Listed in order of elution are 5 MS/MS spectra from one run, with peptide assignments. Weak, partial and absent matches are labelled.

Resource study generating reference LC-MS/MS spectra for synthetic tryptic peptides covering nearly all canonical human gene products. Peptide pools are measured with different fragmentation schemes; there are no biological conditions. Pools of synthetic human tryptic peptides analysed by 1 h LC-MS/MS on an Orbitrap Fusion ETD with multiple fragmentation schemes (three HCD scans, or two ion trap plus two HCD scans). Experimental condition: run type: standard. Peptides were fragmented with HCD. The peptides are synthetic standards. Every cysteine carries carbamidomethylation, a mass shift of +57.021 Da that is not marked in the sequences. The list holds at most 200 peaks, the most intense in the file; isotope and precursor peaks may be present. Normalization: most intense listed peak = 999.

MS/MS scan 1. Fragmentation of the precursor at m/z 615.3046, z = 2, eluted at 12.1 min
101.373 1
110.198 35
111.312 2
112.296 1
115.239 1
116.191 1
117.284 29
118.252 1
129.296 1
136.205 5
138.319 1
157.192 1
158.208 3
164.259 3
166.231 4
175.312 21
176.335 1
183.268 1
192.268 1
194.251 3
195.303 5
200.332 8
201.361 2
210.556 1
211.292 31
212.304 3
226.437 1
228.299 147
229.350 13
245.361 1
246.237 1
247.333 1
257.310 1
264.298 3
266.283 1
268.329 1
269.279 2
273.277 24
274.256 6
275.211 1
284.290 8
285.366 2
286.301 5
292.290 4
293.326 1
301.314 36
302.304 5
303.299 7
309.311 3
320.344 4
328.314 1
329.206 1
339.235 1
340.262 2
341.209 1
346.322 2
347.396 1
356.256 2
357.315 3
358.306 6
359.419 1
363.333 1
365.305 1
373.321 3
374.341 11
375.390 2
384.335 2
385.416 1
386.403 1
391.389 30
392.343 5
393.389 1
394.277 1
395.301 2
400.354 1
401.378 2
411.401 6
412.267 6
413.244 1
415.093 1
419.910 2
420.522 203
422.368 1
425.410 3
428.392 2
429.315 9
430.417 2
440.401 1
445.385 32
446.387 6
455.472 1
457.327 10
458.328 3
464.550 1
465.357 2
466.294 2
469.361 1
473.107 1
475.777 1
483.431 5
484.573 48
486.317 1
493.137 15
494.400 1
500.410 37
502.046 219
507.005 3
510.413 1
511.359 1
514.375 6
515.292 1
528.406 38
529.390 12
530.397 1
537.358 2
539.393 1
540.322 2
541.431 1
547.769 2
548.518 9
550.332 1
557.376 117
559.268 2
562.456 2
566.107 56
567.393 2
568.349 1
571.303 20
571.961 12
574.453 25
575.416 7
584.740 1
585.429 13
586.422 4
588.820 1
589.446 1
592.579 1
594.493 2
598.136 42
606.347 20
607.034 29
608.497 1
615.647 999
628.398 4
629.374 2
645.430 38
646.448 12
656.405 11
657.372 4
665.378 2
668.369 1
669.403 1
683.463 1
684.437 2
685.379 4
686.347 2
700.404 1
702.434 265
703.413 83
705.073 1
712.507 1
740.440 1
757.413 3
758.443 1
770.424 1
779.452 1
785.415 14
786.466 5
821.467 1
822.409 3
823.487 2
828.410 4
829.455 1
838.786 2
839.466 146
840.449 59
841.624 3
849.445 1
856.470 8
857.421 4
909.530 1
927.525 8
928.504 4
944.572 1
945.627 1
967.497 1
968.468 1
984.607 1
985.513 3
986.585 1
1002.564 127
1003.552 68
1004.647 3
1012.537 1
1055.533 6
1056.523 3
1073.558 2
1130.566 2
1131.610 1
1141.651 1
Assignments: no assignments
Candidate: VQYHGAEAAQR (0.60)

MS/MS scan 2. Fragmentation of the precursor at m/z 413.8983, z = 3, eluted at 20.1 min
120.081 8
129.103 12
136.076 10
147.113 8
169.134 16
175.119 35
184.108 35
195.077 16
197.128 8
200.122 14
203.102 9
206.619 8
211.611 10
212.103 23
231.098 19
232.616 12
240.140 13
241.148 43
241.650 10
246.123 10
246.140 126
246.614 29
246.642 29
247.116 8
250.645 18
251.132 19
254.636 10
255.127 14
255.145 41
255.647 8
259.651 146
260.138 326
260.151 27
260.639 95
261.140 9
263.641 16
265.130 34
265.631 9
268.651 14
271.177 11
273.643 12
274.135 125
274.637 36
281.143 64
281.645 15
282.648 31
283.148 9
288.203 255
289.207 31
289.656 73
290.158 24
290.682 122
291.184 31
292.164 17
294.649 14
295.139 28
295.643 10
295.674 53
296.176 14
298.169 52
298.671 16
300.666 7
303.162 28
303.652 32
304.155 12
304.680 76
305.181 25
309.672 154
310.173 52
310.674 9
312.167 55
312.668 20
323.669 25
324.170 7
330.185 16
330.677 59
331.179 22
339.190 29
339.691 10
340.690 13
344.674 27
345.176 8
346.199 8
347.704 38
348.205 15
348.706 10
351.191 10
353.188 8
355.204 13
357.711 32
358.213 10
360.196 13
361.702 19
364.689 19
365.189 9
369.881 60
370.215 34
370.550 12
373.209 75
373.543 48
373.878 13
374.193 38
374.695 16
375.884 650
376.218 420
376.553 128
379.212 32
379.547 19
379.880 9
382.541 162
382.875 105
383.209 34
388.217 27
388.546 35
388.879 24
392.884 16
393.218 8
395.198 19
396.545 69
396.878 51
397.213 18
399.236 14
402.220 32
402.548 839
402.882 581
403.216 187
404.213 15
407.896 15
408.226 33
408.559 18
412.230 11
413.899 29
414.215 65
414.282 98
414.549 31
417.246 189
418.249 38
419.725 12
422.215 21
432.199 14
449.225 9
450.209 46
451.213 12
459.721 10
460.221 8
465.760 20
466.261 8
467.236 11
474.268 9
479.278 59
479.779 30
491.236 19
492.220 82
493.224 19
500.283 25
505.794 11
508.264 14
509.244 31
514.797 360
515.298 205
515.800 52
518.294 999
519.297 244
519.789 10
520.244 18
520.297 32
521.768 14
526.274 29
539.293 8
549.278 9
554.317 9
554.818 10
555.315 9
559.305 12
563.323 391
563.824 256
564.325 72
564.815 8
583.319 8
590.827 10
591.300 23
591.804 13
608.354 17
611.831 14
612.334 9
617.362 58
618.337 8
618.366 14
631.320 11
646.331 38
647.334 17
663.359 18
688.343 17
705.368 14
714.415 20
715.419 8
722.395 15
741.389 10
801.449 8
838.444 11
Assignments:
175.119: y1
288.203: y2
417.246: y3
518.294: y4
259.651: y4++
617.362: y5
714.415: y6
357.711: y6++
801.449: y7
479.278: y8++
514.797: y9++
563.323: y10++
375.884: y10+++
212.103: b2
526.274: b5
263.641: b5++
312.167: b6++
722.395: b7
361.702: b7++
412.230: b8++
271.177: y2-NH3
399.236: y3-H2O
200.122: y3-H2O++
500.283: y4-H2O
250.645: y4-H2O++
505.794: y9-H2O++
554.317: y10-H2O++
195.077: b2-NH3
265.130: b3-H2O
422.215: b4-NH3
211.611: b4-NH3++
508.264: b5-H2O
509.244: b5-NH3
254.636: b5-H2O++
255.127: b5-NH3++
303.162: b6-H2O++
303.652: b6-NH3++
705.368: b7-NH3
353.188: b7-NH3++
184.108: a2
255.145: a3
407.896: p-H2O+++
408.226: p-NH3+++
413.899: p+++
169.134: int(PV-CO)
197.128: int(PV)
203.102: int(TE-CO)
231.098: int(TE)
608.354: int(PARSPV)
260.151: y4++ iso1
289.207: y2 iso1
304.155: b6-NH3++ iso1
312.668: b6++ iso1
358.213: y6++ iso1
376.218: y10+++ iso1
376.553: y10+++ iso2
408.559: p-NH3+++ iso1
418.249: y3 iso1
479.779: y8++ iso1
515.298: y9++ iso1
515.800: y9++ iso2
519.297: y4 iso1
520.297: y4 iso2
554.818: y10-H2O++ iso1
555.315: y10-H2O++ iso2
563.824: y10++ iso1
564.325: y10++ iso2
618.366: y5 iso1
715.419: y6 iso1
Candidate: NPARSPVTEIR (0.99)

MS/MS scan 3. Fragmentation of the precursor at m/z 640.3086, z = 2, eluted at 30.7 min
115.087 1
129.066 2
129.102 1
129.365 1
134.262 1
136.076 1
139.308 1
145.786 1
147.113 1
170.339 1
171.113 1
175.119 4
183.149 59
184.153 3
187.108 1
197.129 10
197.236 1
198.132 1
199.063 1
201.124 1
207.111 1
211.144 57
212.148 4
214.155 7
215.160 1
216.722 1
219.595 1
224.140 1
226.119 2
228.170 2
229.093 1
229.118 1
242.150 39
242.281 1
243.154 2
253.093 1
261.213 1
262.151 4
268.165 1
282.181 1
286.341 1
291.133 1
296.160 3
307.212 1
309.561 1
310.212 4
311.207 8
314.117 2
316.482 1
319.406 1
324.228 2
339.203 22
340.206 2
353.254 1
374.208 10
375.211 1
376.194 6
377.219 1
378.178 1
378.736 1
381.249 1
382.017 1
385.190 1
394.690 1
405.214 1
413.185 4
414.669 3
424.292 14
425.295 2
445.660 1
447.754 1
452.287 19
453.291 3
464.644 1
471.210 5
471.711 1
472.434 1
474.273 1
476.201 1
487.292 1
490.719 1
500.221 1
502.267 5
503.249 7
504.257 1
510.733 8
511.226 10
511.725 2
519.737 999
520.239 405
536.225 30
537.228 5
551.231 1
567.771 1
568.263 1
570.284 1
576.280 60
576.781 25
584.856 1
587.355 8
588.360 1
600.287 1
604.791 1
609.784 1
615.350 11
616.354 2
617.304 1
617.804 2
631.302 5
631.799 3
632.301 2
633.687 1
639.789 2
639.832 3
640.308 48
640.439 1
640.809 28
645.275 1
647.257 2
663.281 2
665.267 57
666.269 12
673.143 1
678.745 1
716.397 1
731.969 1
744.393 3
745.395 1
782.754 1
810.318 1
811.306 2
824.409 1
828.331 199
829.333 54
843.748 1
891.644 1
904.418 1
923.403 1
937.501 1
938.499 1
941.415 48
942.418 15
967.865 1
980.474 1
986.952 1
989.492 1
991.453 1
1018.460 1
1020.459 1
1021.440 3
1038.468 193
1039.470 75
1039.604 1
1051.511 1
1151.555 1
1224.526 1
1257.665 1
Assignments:
175.119: y1
262.151: y2
376.194: y3
536.225: y4
665.267: y5
828.331: y6
414.669: y6++
941.415: y7
471.210: y7++
1038.468: y8
519.737: y8++
1151.555: y9
576.280: y9++
604.791: y10++
129.066: b2
242.150: b3
339.203: b4
452.287: b5
615.350: b6
744.393: b7
904.418: b8
1018.460: b9
647.257: y5-H2O
810.318: y6-H2O
811.306: y6-NH3
923.403: y7-H2O
1020.459: y8-H2O
1021.440: y8-NH3
510.733: y8-H2O++
511.226: y8-NH3++
567.771: y9-NH3++
224.140: b3-H2O
214.155: a3
311.207: a4
424.292: a5
587.355: a6
716.397: a7
631.302: p-H2O++
640.308: p++
171.113: int(GL)
183.149: int(LP-CO)
211.144: int(LP)
268.165: int(GLP)
324.228: int(LPI)
374.208: int(PIY)
381.249: int(GLPI)
487.292: int(LPIY)
503.249: int(PIYE)
663.281: int(PIYEC)
136.076: immonium Y
184.153: int(LP-CO) iso1
212.148: int(LP) iso1
215.160: a3 iso1
243.154: b3 iso1
340.206: b4 iso1
375.211: int(PIY) iso1
425.295: a5 iso1
453.291: b5 iso1
471.711: y7++ iso1
504.257: int(PIYE) iso1
511.725: y8-NH3++ iso1
520.239: y8++ iso1
537.228: y4 iso1
576.781: y9++ iso1
588.360: a6 iso1
616.354: b6 iso1
631.799: p-H2O++ iso1
632.301: p-H2O++ iso2
640.809: p++ iso1
666.269: y5 iso1
745.395: b7 iso1
829.333: y6 iso1
942.418: y7 iso1
1039.470: y8 iso1
Candidate: AGLPIYECNSR (0.99)

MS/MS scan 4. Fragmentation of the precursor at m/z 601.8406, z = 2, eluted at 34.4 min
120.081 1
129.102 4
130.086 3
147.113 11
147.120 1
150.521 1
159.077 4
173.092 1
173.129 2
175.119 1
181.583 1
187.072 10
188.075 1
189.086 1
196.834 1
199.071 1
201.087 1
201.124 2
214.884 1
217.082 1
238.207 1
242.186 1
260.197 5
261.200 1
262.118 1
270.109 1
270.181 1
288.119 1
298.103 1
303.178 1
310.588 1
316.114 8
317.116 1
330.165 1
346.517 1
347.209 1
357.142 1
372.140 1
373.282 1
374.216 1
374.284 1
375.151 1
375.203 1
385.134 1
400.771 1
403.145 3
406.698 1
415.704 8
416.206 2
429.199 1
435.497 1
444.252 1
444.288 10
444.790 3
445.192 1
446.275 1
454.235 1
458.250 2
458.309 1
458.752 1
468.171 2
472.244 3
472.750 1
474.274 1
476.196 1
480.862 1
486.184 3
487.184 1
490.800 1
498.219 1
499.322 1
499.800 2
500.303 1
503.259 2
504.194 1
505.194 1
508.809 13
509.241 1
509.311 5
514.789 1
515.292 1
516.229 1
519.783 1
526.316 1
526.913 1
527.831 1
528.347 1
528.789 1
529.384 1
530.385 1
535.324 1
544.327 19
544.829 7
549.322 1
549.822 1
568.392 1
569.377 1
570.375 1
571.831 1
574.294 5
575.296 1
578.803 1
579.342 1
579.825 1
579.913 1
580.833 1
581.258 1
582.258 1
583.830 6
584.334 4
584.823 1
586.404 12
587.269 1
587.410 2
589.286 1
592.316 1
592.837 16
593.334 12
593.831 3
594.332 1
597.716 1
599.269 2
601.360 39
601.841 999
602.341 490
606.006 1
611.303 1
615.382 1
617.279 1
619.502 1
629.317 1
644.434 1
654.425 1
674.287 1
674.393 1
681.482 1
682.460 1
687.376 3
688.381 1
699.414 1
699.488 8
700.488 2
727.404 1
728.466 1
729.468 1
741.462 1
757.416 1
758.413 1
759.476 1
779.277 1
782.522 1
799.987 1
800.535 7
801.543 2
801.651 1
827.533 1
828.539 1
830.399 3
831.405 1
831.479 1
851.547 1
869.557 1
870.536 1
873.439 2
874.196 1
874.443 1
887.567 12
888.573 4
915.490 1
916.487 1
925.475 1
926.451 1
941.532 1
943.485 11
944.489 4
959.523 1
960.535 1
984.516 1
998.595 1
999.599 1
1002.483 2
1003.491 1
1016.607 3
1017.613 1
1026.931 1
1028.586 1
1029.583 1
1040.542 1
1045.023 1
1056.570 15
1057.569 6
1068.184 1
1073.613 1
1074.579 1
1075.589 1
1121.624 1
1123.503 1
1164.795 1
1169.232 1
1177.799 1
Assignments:
147.113: y1
260.197: y2
373.282: y3
529.384: y4
586.404: y5
699.488: y6
800.535: y7
400.771: y7++
887.567: y8
444.288: y8++
1016.607: y9
508.809: y9++
544.327: y10++
187.072: b2
316.114: b3
403.145: b4
504.194: b5
617.279: b6
830.399: b8
415.704: b8++
943.485: b9
472.244: b9++
1056.570: b10
528.789: b10++
129.102: y1-H2O
130.086: y1-NH3
242.186: y2-H2O
569.377: y5-NH3
682.460: y6-NH3
782.522: y7-H2O
869.557: y8-H2O
870.536: y8-NH3
998.595: y9-H2O
499.800: y9-H2O++
535.324: y10-H2O++
298.103: b3-H2O
385.134: b4-H2O
486.184: b5-H2O
599.269: b6-H2O
406.698: b8-H2O++
925.475: b9-H2O
926.451: b9-NH3
519.783: b10-H2O++
159.077: a2
288.119: a3
375.151: a4
476.196: a5
589.286: a6
915.490: a9
592.837: p-H2O++
601.841: p++
173.092: int(AE-CO)
189.086: int(ST)
199.071: int(ES-H2O)
201.087: int(AE)
217.082: int(ES)
188.075: b2 iso1
261.200: y2 iso1
317.116: b3 iso1
374.284: y3 iso1
416.206: b8++ iso1
444.790: y8++ iso1
472.750: b9++ iso1
487.184: b5-H2O iso1
500.303: y9-H2O++ iso1
505.194: b5 iso1
509.311: y9++ iso1
530.385: y4 iso1
544.829: y10++ iso1
570.375: y5-NH3 iso1
587.410: y5 iso1
593.334: p-H2O++ iso1
593.831: p-H2O++ iso2
594.332: p-H2O++ iso3
602.341: p++ iso1
700.488: y6 iso1
801.543: y7 iso1
831.405: b8 iso1
888.573: y8 iso1
916.487: a9 iso1
944.489: b9 iso1
999.599: y9-H2O iso1
1017.613: y9 iso1
1057.569: b10 iso1
Candidate: DAESTLGRIIK (0.99)
Looks chimeric with: SLEDALAEAQR (2+, m/z 601.80): y1 175.119, b2 201.124, y2 303.178, b3 330.165, y3 374.216, b4 445.192, y4 503.259, b5 516.229, y5 574.294, b6 629.317, y6 687.376, y7 758.413, y8 873.439, y9 1002.483

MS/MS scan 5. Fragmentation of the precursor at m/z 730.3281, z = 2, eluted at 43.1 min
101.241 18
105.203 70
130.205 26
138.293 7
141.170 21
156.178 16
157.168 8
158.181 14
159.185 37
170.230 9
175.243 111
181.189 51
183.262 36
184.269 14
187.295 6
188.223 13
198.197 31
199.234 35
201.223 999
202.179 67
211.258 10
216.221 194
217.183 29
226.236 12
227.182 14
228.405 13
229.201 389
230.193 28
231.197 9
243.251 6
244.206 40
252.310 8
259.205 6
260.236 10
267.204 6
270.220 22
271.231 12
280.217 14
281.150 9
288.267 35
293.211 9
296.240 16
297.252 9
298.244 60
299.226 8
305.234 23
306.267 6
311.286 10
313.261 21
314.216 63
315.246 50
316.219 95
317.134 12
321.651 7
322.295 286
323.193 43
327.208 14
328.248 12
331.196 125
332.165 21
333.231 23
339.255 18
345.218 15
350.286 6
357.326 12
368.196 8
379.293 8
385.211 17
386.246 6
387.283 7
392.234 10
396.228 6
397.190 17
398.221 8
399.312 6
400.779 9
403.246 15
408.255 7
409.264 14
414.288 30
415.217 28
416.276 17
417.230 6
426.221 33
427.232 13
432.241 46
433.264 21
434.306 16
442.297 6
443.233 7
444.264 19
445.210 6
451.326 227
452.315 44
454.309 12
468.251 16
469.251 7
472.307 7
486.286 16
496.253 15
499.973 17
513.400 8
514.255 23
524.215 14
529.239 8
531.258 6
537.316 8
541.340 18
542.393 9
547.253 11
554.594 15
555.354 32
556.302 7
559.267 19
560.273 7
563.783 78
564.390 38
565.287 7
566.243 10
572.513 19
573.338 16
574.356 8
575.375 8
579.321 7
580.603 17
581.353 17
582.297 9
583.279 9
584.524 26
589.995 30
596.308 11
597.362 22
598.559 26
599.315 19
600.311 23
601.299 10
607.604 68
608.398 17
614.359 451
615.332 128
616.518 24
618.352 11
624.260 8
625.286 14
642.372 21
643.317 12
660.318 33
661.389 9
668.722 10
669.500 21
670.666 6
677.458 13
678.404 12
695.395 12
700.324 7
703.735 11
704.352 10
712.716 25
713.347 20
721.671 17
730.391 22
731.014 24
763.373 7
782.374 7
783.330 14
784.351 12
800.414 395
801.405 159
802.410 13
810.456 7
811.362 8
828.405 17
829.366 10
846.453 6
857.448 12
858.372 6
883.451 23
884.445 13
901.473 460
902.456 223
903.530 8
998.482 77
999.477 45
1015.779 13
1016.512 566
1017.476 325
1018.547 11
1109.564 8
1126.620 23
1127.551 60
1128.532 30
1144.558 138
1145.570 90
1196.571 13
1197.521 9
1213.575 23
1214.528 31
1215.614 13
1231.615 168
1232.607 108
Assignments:
782.374: y5-H2O
1214.528: y9-NH3
Candidate: DLSQDTWYEFR (0.60)